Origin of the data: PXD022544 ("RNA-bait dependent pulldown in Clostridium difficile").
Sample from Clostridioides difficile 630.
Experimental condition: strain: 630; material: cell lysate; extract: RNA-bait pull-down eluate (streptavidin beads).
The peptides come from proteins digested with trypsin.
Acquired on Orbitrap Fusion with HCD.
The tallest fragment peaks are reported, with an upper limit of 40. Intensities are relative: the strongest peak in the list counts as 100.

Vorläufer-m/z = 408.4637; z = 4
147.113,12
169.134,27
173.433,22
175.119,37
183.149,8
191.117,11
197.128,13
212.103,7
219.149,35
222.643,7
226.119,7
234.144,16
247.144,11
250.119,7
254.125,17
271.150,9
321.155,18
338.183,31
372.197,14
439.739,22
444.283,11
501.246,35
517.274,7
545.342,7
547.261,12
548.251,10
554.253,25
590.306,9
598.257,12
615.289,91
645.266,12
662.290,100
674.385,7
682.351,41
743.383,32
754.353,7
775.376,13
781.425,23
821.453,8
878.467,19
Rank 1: LNRFEDIKNYYR
Est. probability: 0.99
Modified residues: none
Molecular formula: C74H111N21O21
Matched intensity: 36%
Protein match: Glycosyltransferase (CD630_02400, Q18CX6)
Residues: 369-380
Organism: Clostridioides difficile
Labelled peaks: 175.119 [y_1]; 338.183 [y_2]; 501.246 [y_3]; 615.289 [y_4]; 743.383 [y_5]; 372.197 [y_5++]; 775.376 [b_6]; 321.155 [y_2-NH3]; 598.257 [y_4-NH3]; 547.261 [internal NRFE]